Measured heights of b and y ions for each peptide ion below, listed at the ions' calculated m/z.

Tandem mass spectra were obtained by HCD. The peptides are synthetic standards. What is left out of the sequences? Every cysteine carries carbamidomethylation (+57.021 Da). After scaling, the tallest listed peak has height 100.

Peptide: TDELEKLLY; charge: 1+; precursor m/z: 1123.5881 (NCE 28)
217.082 4 b(2)
295.165 2 y(2)
346.124 16 b(3)
459.209 18 b(4)
536.344 16 y(4)
588.251 32 b(5)
665.387 4 y(5)
716.346 18 b(6)
778.471 2 y(6)
829.430 100 b(7)
907.513 3 y(7)
942.514 67 b(8)

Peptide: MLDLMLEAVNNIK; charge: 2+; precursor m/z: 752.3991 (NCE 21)
147.113 23 y(1)
245.132 27 b(2)
260.197 12 y(2)
360.159 58 b(3)
374.240 8 y(3)
473.243 38 b(4)
488.283 46 y(4)
587.351 31 y(5)
604.283 50 b(5)
658.388 46 y(6)
717.367 27 b(6)
787.431 85 y(7)
846.410 12 b(7)
900.515 100 y(8)
917.447 19 b(8)
1016.516 19 b(9)
1031.555 69 y(9)
1144.639 12 y(10)
1259.666 42 y(11)
1357.685 8 b(12)

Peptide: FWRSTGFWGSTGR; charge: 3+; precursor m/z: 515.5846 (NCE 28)
175.119 4 y(1)
232.140 3 y(2)
332.164 7 y(6)²⁺
333.188 7 y(3)
334.155 2 b(2)
420.220 20 y(4)
441.716 2 b(7)²⁺
477.242 100 y(5)
490.256 4 b(3)
534.756 6 b(8)²⁺
563.267 5 b(9)²⁺
606.299 8 y(11)²⁺
663.321 29 y(6)
699.339 6 y(12)²⁺
735.357 19 b(6)
882.426 57 b(7)
1068.505 1 b(8)

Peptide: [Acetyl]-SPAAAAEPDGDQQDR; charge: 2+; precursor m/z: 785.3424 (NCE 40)
175.119 92 y(1)
227.103 44 b(2)
290.146 6 y(2)
298.140 100 b(3)
369.177 82 b(4)
418.204 8 y(3)
440.214 28 b(5)
511.251 9 b(6)
546.263 74 y(4)
718.311 76 y(6)
833.338 17 y(7)
930.391 81 y(8)
1059.434 8 y(9)
1130.471 12 y(10)
1201.508 12 y(11)
1272.545 6 y(12)

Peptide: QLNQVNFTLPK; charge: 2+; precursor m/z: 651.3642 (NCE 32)
147.113 11 y(1)
242.150 12 b(2)
244.166 100 y(2)
356.193 18 b(3)
357.250 13 y(3)
458.297 7 y(4)
484.251 2 b(4)
605.366 9 y(5)
719.409 30 y(6)
818.477 19 y(7)
946.536 8 y(8)
1060.579 23 y(9)
1173.663 2 y(10)

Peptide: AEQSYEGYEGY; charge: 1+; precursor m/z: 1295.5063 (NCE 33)
182.081 36 y(1)
201.087 100 b(2)
239.103 14 y(2)
329.146 92 b(3)
368.145 20 y(3)
416.178 60 b(4)
531.209 10 y(4)
579.241 20 b(5)
588.230 6 y(5)
708.284 14 b(6)
717.273 8 y(6)
765.305 20 b(7)
880.336 4 y(7)
928.368 4 b(8)

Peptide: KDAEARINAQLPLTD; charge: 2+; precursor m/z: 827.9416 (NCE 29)
235.092 30 y(2)
244.129 4 b(2)
315.166 1 b(3)
348.177 6 y(3)
444.209 1 b(4)
445.229 100 y(4)
449.741 1 b(8)²⁺
485.259 3 b(9)²⁺
549.289 30 b(10)²⁺
558.313 14 y(5)
605.831 51 b(11)²⁺
606.341 20 y(11)²⁺
654.357 38 b(12)²⁺
671.347 3 b(6)
710.899 31 b(13)²⁺
761.423 17 b(14)²⁺
784.431 4 b(7)
898.474 5 b(8)
969.511 8 b(9)
1097.570 23 b(10)
1210.654 88 b(11)
1211.674 34 y(11)
1411.754 2 y(13)
1420.791 2 b(13)
1526.781 2 y(14)

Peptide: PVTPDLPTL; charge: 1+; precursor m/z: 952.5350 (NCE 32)
197.128 26 b(2)
233.150 11 y(2)
298.176 67 b(3)
330.202 100 y(3)
395.229 6 b(4)
443.286 17 y(4)
510.256 45 b(5)
623.340 34 b(6)
655.366 48 y(6)
720.393 4 b(7)
756.414 15 y(7)
821.440 3 b(8)

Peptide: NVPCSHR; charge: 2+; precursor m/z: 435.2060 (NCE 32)
175.119 11 y(1)
214.119 9 b(2)
312.178 2 y(2)
328.650 50 y(5)²⁺
399.210 9 y(3)
559.241 16 y(4)
656.293 100 y(5)

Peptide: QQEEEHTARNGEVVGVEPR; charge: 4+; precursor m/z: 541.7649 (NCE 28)
175.119 2 y(1)
250.645 3 y(4)²⁺
257.124 2 b(2)
272.172 41 y(2)
279.156 2 y(5)²⁺
328.690 9 y(6)²⁺
401.214 17 y(3)
500.283 13 y(4)
503.562 2 b(13)³⁺
507.602 3 y(14)³⁺
536.585 2 b(14)³⁺
550.617 3 y(15)³⁺
557.304 100 y(5)
593.631 4 y(16)³⁺
636.645 14 y(17)³⁺
641.847 5 y(12)²⁺
656.373 23 y(6)
679.331 3 y(18)³⁺
692.371 12 y(13)²⁺
705.306 13 b(12)²⁺
754.840 13 b(13)²⁺
760.900 3 y(14)²⁺
804.374 2 b(14)²⁺
832.885 2 b(15)²⁺